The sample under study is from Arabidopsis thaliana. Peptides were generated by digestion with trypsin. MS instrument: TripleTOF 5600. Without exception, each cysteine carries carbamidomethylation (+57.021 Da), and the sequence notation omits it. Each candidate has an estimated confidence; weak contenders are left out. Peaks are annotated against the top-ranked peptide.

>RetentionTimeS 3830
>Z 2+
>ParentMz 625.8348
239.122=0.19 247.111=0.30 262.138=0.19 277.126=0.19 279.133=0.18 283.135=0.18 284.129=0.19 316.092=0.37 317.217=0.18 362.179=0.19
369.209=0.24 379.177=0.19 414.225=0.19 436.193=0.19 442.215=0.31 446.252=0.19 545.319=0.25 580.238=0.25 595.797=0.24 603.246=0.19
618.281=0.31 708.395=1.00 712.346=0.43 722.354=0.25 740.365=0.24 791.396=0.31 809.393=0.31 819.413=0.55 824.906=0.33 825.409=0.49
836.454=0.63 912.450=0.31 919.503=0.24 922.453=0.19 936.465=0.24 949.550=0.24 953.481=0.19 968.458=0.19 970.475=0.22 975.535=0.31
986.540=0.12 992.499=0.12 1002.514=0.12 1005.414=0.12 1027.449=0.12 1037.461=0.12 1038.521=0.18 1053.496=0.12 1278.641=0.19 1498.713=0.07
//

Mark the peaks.
284.129,b3-H2O
317.217,y3
545.319,y5
708.395,y6
819.413,y7-NH3
836.454,y7
949.550,y8

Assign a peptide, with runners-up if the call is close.
EATIQYVEVAK - almost certain

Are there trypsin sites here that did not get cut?
None.

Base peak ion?
The ion at m/z 708.395 is y6, corresponding to the last 6 residues (YVEVAK), charge 1+.

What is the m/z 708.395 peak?
The identity of the m/z 708.395 peak is y6: the last 6 residues (YVEVAK), charge 1+.